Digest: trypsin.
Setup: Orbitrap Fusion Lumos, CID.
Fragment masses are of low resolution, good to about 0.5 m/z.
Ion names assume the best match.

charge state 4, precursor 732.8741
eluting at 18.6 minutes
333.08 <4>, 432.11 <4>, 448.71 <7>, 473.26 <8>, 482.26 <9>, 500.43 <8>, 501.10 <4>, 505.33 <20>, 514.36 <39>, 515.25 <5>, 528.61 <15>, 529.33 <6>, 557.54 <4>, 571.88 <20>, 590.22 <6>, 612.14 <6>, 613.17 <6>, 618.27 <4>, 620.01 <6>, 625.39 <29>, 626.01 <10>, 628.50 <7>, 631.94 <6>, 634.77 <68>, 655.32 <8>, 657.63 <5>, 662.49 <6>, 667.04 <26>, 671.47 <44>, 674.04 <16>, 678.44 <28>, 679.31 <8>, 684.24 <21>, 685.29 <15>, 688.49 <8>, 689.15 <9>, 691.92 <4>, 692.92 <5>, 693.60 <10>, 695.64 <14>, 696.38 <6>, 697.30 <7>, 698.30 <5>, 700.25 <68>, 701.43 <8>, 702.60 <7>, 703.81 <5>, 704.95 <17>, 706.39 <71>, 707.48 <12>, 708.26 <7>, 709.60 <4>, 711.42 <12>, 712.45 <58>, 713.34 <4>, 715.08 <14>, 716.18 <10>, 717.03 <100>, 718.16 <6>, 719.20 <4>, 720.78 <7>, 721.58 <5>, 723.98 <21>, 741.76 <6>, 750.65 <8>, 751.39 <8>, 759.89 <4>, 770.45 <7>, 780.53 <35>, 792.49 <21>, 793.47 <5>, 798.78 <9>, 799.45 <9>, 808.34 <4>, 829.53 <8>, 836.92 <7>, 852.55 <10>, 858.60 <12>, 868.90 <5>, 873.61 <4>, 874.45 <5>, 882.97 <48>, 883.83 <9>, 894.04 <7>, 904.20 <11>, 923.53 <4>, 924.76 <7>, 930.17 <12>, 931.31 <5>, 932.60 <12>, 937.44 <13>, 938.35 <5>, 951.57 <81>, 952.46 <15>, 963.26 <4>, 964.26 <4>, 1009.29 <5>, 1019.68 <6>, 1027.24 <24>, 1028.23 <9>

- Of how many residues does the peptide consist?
  Residues: 24.

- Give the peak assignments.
  y6	704.95
y9 +PGA	930.17
y10 +P	1027.24
y10²⁺	514.36
y14²⁺	695.64
b6²⁺	571.88
b9²⁺ +PGD	706.39
b11²⁺ +QG	798.78
b13²⁺ +PA	882.97
b14²⁺ +H	951.57
b14³⁺	634.77
b19³⁺	780.53
b20³⁺ +M(+15.99)	829.53
b22³⁺ +SH	904.20
y13²⁺ or b15³⁺	667.04
y9 M+1	931.31
y10 M+1	1028.23

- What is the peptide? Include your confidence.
  (+229.16)-LQGQK(+229.16)EPGDQGPAHPPGADM(+15.99)SHSL [almost certain, 99%]

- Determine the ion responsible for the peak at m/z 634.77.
  The peak at m/z 634.77 comes from b14³⁺, that is, the first 14 residues (LQGQKEPGDQGPAH), charge 3+.